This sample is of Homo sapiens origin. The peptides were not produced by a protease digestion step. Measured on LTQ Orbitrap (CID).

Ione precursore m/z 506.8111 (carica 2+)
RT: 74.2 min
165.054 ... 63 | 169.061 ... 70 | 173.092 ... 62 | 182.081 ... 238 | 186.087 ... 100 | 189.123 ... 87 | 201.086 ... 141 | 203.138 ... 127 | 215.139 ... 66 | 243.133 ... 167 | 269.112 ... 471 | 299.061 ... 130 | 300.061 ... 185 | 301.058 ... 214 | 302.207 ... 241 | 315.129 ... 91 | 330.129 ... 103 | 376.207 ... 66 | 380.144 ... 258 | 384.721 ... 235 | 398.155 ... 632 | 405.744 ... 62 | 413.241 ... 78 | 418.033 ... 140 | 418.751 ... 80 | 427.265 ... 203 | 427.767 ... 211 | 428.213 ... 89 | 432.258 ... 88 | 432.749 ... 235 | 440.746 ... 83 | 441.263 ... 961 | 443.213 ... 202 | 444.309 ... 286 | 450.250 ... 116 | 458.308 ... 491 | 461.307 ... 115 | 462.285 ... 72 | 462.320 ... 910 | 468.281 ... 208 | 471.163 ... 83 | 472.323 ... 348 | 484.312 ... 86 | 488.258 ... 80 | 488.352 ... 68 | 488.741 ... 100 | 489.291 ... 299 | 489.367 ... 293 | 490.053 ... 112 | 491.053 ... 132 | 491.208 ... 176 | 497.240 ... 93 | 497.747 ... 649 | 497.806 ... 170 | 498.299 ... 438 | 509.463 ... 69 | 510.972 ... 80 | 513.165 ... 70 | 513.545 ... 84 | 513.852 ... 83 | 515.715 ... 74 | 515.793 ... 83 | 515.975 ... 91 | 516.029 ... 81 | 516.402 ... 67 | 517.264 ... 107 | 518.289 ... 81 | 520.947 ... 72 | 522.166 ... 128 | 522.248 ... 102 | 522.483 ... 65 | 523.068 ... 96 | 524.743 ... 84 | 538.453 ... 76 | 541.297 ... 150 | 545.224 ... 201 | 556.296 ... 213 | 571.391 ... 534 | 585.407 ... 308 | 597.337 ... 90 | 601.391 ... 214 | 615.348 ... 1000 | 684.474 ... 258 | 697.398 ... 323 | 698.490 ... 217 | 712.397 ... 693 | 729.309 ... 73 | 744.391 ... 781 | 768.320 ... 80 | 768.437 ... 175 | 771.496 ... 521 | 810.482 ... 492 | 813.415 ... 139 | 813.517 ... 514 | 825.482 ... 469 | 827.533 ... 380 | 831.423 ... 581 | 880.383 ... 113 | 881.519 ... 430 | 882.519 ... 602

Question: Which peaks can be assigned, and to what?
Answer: y2 (203.138) | y4 (472.323) | y5 (585.407) | y6 (698.490) | y7 (827.533) | b2 (186.087) | b3 (315.129) | b4 (428.213) | b5 (541.297) | b6 (697.398) | b7 (810.482) | b7++ (405.744) | b8 (881.519) | b8++ (441.263) | b2-NH3 (169.061) | b8-H2O++ (432.258) | b8-NH3++ (432.749) | precursor-H2O++ (497.806) | precursor-NH3++ (498.299)

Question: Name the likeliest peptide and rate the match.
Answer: GQELLRIAL
ID confidence: near certain

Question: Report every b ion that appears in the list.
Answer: b2, b3, b4, b5, b6, b7 and b8.